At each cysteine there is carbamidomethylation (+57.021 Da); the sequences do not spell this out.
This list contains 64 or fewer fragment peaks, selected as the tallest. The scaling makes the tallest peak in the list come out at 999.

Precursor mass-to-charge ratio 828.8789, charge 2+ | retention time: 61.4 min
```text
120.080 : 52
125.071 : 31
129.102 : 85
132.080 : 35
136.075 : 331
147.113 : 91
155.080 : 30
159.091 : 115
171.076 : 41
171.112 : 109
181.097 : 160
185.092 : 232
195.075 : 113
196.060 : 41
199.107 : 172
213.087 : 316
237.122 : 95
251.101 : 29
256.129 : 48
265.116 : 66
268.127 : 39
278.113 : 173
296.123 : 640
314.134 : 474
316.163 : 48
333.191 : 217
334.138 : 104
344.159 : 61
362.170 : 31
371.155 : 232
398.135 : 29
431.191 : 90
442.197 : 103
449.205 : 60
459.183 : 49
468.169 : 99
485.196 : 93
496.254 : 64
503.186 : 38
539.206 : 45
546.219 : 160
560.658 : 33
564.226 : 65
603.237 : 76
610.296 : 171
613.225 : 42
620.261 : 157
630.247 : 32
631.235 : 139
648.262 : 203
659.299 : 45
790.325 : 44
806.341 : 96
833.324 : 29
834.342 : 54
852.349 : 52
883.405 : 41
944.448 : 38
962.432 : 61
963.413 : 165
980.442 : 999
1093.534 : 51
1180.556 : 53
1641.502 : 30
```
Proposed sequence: DPTYSLPGTDNYWK
Probability: 0.99
Close rivals: n/a
Modifications: none; Formula: C76H105N17O25; Precursor error: -2.1 ppm; Bond coverage: 10 of 13; Neutral mass: 1655.743 Da; Residues the ladder does not order: D1-P2, G8-D10
Ion assignments:
```text
120.080 : 52 <n/a>
125.071 : 31 <n/a>
129.102 : 85 <y1-H2O>
132.080 : 35 <n/a>
136.075 : 331 <imm Y>
147.113 : 91 <y1>
155.080 : 30 <int PG>
159.091 : 115 <imm W>
171.076 : 41 <n/a>
171.112 : 109 <int PT-CO>
181.097 : 160 <int PT-H2O>
185.092 : 232 <a2>
195.075 : 113 <b2-H2O>
196.060 : 41 <n/a>
199.107 : 172 <int PT>
213.087 : 316 <b2>
237.122 : 95 <int TY-CO>
251.101 : 29 <int YS>
256.129 : 48 <int PGT>
265.116 : 66 <int TY>
268.127 : 39 <n/a>
278.113 : 173 <int NY>
296.123 : 640 <b3-H2O>
314.134 : 474 <b3>
316.163 : 48 <y2-NH3>
333.191 : 217 <y2>
334.138 : 104 <n/a>
344.159 : 61 <int PTY-H2O>
362.170 : 31 <int PTY>
371.155 : 232 <int PGTD>
398.135 : 29 <n/a>
431.191 : 90 <n/a>
442.197 : 103 <y7(2+)>
449.205 : 60 <int PTYS>
459.183 : 49 <b4-H2O>
468.169 : 99 <n/a>
485.196 : 93 <int PGTDN>
496.254 : 64 <y3>
503.186 : 38 <n/a>
539.206 : 45 <n/a>
546.219 : 160 <b5-H2O>
560.658 : 33 <n/a>
564.226 : 65 <b5>
603.237 : 76 <n/a>
610.296 : 171 <y4>
613.225 : 42 <n/a>
620.261 : 157 <n/a>
630.247 : 32 <n/a>
631.235 : 139 <n/a>
648.262 : 203 <int PGTDNY>
659.299 : 45 <b6-H2O>
790.325 : 44 <n/a>
806.341 : 96 <n/a>
833.324 : 29 <n/a>
834.342 : 54 <n/a>
852.349 : 52 <n/a>
883.405 : 41 <n/a>
944.448 : 38 <n/a>
962.432 : 61 <y8-H2O>
963.413 : 165 <y8-NH3>
980.442 : 999 <y8>
1093.534 : 51 <y9>
1180.556 : 53 <y10>
1641.502 : 30 <n/a>
```

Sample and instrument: The proteins were cleaved with trypsin. The spectra were recorded on Q Exactive.